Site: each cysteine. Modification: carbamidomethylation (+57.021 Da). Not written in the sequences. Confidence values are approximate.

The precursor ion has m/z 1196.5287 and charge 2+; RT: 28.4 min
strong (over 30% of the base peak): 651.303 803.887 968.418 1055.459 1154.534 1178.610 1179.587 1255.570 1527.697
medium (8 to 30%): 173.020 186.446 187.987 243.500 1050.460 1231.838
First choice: SSLSGQSSMSGQTVSTTDSSTSNR, probability 0.90
Modified residues: none | Molecular formula: C90H154N30O44S | Cleavages seen: 6 of 23 | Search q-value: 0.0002 | Protein match: SAM and SH3 domain-containing protein 1 (SASH1, O94885) | Protein positions: 513-536
Fragment annotation: 651.303 y6 | 968.418 y9 | 1055.459 y10 | 1154.534 y11 | 1255.570 y12 | 1527.697 y15

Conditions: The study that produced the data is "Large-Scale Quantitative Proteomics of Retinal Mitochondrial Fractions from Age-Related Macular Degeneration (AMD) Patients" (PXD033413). The sample was prepared from Homo sapiens. Experimental condition: material: retinal pigment epithelium, organelle-enriched fraction; clinical group: no AMD (Minnesota Grading System stage 1). Digestion: trypsin. The peptides were measured on Orbitrap Fusion Lumos.